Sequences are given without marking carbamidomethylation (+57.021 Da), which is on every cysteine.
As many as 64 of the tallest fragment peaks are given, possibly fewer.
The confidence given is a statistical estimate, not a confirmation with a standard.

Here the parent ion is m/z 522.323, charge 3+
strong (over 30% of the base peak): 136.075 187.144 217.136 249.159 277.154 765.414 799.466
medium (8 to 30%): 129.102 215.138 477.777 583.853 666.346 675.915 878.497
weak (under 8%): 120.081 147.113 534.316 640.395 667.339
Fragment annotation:
y8^2: 477.777
y9^2 +L: 534.316
y10^2 +V: 583.853
y11^2 +I: 640.395
y12^2 +A: 675.915
b2 +TL: 215.138
a2: 187.144
Rank 1: TLAIVLPANLEVRR
ID confidence: highly likely, 90%
Close rivals: none in contention
Matched intensity: 19% | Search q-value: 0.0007 | Species: Pseudomonas putida | Stretches of unproven order: T1-L2, P7-R14

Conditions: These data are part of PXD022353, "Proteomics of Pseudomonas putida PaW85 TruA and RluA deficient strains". Origin (species): Pseudomonas putida KT2440. Recorded for this sample: strain: PaW85 (KT2440 isogenic); material: whole cells; genotype: truA deletion; medium: M9 glucose + casamino acids; time: mid-log phase. Protease for the digest: trypsin. Spectra were acquired on LTQ Orbitrap XL.